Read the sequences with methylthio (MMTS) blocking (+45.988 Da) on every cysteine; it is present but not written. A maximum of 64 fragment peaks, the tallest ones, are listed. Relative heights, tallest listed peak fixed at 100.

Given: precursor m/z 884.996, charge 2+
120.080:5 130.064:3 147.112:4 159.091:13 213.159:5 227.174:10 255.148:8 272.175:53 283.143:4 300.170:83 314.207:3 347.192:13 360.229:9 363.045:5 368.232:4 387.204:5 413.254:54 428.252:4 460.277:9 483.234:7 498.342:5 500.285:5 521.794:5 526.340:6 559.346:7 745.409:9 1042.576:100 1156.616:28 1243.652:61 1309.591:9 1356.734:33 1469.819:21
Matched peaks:
mz,ion
147.112,y(1)
347.192,y(3)
460.277,y(4)
559.346,y(5)
745.409,y(7)
1042.576,y(10)
521.794,y(10)^2
1156.616,y(11)
1243.652,y(12)
1356.734,y(13)
1469.819,y(14)
300.170,b(2)
413.254,b(3)
526.340,b(4)
272.175,a(2)
498.342,a(4)
213.159,internal VI
227.174,internal LL
314.207,internal LLS
428.252,internal LLSN
159.091,Imm-W
Matches:
1. WLLLSNPSLADVIAEK: secure, 99%
Modifications: none
Formula: C82H133N19O24
Share of listed intensity explained: 89%
Bond coverage: 10 of 15
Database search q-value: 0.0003
Precursor neutral mass: 1767.977 Da
Residues whose order the peaks leave open: W1-L2, P7-L9, A10-D11, A14-E15

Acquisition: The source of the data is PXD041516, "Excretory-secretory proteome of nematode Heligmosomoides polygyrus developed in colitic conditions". The sample is from Heligmosomoides polygyrus bakeri. Experimental condition: material: excretory-secretory products; time: L4 stage (6 days post infection). Digestion protease: trypsin. Spectrometer: LTQ Orbitrap Elite.